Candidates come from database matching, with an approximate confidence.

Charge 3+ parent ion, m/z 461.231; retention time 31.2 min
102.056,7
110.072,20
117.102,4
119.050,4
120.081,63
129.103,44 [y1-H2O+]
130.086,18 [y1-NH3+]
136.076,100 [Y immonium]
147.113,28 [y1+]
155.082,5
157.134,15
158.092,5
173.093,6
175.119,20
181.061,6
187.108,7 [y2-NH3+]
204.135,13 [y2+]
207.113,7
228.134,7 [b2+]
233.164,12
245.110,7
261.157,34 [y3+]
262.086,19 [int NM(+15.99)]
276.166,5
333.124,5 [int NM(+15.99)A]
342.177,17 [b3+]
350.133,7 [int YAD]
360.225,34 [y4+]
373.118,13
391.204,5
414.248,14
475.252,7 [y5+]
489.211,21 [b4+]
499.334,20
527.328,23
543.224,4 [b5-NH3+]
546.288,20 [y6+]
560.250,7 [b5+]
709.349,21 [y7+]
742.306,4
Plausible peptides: {"VQNM(+15.99)ALYADVGGK": "99%"}
Formula: C59H96N16O20S; Calculated monoisotopic mass: 1380.6708 Da; Explained intensity: 61%; Backbone bonds with an ion: 11 of 12; Source protein: Translocon-associated protein subunit delta (SSR4, P51571); Protein's organism: Homo sapiens; Order taken from the database: V1-Q2

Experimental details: The origin of the sample is Homo sapiens. Experimental condition: strain: HUVEC (primary human umbilical vein endothelial cells); material: endothelial cells; treatment: interleukin 1-beta; extract: nuclear protein fraction; method: label-free DDA, Q Exactive. Proteins were digested with trypsin. Fragmentation was done with HCD.